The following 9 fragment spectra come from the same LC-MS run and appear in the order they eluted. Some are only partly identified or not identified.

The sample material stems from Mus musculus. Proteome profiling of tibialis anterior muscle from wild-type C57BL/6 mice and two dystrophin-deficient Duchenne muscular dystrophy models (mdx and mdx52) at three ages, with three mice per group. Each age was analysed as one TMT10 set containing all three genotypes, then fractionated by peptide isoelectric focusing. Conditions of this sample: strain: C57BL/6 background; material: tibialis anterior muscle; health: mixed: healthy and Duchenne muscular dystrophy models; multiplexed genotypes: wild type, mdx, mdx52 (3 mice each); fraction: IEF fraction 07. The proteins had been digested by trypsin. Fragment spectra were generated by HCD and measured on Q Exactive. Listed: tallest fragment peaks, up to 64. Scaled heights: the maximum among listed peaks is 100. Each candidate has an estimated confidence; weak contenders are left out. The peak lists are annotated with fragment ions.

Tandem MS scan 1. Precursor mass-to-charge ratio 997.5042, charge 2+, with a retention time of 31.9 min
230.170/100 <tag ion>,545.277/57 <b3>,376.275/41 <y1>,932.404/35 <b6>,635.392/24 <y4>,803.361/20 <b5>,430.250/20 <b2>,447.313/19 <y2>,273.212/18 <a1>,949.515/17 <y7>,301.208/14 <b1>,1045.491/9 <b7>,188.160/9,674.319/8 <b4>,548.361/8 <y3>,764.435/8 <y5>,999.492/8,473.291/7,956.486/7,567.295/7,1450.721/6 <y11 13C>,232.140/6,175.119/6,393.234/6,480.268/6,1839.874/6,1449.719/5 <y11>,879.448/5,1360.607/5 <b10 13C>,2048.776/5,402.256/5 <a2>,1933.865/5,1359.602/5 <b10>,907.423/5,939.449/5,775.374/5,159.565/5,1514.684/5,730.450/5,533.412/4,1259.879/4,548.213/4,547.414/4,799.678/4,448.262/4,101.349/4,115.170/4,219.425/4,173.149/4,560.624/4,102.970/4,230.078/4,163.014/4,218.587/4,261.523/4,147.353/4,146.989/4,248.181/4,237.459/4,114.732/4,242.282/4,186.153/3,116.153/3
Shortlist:
* (+229.16)-AEDEEEINAESTAK(+229.16)	75%
* other	25%

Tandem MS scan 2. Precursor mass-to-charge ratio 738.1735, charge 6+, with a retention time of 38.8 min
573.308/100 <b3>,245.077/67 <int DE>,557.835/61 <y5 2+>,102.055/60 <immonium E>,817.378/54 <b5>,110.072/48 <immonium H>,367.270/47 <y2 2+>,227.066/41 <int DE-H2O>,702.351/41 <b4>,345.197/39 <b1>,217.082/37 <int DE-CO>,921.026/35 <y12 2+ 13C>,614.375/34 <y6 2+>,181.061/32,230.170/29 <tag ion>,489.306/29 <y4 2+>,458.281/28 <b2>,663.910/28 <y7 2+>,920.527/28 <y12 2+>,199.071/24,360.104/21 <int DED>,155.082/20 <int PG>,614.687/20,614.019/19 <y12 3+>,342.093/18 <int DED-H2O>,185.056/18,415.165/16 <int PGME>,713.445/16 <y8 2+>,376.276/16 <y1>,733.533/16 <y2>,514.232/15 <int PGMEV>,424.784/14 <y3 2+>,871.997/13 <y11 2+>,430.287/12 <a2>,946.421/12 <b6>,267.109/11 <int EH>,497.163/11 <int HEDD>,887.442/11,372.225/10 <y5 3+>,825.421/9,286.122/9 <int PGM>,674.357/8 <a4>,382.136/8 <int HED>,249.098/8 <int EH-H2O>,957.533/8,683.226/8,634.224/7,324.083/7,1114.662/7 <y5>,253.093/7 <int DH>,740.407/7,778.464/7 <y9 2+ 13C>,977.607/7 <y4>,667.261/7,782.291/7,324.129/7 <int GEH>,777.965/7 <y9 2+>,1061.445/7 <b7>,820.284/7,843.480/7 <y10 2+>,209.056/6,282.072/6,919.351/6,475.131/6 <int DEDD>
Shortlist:
* (+229.16)-DLDEDEDEDEDDVGEHEDDHPGMEVVLHEDK(+229.16)K(+229.16) via the M+2 peak	99%
Formula: C175[13C]12H284N43[15N]3O75S
Share of listed intensity explained: 86%
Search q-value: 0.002
Species: Mus musculus

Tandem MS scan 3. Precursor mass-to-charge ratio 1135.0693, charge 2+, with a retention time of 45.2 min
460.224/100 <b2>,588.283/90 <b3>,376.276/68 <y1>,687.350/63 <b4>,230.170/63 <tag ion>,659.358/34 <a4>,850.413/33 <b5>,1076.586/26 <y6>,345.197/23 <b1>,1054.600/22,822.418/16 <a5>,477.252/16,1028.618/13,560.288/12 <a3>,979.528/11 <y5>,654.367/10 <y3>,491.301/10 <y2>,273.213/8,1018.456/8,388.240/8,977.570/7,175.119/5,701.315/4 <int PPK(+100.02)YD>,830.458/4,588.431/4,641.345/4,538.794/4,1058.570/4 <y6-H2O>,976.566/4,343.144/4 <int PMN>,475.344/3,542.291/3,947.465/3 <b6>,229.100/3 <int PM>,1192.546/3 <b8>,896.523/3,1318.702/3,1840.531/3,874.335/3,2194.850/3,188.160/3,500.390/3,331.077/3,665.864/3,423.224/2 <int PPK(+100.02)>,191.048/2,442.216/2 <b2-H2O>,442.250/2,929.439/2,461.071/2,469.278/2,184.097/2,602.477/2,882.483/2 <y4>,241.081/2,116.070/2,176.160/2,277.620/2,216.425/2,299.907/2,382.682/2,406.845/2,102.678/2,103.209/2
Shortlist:
* (+229.16)-DDQVYPMNPPK(+100.02)YDK(+229.16) via the M+1 peak	90%
Formula: C96[13C]8H156N20[15N]2O32S
Share of listed intensity explained: 77%
Species: Mus musculus

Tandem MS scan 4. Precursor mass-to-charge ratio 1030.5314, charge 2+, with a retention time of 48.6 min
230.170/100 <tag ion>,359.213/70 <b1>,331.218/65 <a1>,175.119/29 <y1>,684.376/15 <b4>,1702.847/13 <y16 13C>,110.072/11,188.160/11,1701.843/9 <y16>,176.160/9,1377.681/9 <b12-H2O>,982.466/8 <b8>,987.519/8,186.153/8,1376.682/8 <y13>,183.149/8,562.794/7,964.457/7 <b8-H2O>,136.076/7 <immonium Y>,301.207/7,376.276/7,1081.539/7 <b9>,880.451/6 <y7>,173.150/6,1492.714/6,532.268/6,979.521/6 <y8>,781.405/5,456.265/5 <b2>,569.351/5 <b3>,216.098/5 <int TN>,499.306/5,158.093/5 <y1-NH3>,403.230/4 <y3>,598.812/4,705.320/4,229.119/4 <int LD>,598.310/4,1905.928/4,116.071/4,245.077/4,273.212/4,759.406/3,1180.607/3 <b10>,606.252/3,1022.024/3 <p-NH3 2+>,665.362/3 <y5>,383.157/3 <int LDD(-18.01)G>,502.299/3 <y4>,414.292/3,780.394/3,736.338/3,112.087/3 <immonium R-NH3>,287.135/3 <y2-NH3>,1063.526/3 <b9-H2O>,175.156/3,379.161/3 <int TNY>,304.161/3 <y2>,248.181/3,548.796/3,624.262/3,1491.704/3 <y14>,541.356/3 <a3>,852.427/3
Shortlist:
* (+229.16)-EPLDD(-18.01)GGSVVTNYVVER	85%
* other	15%
Formula: C87[13C]4H143N22[15N]O31
Share of listed intensity explained: 72%
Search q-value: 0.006
Species: Mus musculus

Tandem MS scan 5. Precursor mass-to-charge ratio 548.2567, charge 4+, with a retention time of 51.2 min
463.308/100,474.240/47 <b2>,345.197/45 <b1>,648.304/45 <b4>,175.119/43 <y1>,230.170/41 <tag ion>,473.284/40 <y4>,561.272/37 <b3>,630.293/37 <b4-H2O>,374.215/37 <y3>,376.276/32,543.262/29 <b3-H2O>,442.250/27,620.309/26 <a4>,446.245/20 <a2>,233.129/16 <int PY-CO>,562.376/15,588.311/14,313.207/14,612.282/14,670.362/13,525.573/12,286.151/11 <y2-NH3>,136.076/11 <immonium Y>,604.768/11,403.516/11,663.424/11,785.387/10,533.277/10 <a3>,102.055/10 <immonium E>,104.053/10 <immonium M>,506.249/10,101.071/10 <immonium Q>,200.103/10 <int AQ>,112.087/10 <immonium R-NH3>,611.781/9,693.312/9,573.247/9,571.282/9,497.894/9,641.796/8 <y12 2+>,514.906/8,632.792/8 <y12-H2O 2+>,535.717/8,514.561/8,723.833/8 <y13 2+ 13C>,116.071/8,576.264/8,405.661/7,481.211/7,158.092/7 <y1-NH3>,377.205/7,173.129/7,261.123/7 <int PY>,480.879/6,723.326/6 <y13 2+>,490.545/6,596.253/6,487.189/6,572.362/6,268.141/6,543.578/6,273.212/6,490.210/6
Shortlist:
* (+229.16)-DESSPYAAMLAAQDVAQR and a calcium ion in place of two protons (+37.947 Da), position not fixed by the fragments	90%
Species: Mus musculus

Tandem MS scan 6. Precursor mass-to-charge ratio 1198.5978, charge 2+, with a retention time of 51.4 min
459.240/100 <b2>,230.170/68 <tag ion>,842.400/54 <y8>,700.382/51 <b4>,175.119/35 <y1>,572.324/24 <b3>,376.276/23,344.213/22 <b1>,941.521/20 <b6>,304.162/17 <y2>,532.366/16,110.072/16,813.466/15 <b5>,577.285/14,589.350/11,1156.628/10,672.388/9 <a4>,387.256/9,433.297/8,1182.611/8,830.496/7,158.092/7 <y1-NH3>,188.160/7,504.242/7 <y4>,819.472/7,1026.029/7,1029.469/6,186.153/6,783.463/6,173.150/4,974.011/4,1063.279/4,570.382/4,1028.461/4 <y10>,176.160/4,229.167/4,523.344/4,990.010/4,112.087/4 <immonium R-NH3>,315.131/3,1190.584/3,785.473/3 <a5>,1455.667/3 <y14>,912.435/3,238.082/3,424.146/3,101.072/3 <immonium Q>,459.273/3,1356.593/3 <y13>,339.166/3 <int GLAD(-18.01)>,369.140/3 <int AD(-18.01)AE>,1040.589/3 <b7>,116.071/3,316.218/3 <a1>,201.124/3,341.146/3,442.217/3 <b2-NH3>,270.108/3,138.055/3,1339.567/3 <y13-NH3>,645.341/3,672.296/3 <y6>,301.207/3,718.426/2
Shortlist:
* (+229.16)-NDLQLQVQAEADGLAD(-18.01)AEER	85%
* other	15%
Formula: C97[13C]4H163N28[15N]O38
Share of listed intensity explained: 67%
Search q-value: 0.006
Species: Mus musculus

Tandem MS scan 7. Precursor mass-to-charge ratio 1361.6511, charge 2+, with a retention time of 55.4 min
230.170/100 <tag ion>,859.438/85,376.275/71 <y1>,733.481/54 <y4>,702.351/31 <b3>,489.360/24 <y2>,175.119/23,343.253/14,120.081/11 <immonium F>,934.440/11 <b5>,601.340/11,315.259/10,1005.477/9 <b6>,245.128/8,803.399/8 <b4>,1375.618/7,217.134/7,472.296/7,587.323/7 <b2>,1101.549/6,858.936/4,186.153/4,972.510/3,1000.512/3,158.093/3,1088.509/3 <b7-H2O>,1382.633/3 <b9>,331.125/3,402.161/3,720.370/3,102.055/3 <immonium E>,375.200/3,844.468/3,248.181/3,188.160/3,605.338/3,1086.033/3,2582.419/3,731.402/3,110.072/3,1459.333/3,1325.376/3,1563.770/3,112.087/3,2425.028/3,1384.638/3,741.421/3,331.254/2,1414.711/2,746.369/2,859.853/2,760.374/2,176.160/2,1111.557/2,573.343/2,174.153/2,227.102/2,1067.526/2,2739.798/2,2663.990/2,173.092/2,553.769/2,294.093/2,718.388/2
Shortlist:
* (+229.16)-EK(+100.02)DTMATFEC(+57.02)ETSEPFIK(+229.16) via the M+1 peak	90%
Formula: C113[13C]8H187N23[15N]2O41S2
Share of listed intensity explained: 54%
Species: Mus musculus

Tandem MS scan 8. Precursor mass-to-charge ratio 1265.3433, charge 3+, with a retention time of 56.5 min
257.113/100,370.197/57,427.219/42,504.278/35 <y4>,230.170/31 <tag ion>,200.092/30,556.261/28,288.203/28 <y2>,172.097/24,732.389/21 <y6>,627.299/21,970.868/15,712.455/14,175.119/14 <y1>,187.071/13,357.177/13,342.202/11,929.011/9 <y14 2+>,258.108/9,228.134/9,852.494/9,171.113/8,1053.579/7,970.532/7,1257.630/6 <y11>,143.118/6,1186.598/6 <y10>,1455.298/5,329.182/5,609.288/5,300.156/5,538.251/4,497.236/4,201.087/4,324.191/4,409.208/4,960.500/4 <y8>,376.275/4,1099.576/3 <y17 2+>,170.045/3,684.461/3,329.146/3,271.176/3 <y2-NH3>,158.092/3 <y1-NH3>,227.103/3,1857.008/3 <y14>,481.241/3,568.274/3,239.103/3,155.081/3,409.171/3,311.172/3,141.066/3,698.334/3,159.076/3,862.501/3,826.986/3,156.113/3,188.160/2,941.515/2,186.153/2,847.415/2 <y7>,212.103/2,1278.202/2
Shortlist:
* (+229.16)-VGLGEAASVPGTVK(+100.02)PEDK(+229.16)LEAPELDLDSELR via the M+1 peak	40%
* other	60%

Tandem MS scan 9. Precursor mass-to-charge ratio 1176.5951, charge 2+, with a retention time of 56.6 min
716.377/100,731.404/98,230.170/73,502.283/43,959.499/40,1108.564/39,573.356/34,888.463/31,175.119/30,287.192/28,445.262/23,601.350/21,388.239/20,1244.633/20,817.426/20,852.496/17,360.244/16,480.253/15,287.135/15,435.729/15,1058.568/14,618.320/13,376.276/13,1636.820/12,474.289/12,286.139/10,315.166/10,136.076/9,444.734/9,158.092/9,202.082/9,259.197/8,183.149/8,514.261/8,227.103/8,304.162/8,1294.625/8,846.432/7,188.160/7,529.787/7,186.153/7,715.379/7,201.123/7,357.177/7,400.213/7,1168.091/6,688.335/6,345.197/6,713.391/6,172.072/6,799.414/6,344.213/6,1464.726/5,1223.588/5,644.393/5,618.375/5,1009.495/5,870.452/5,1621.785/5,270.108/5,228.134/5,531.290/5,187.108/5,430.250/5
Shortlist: not identified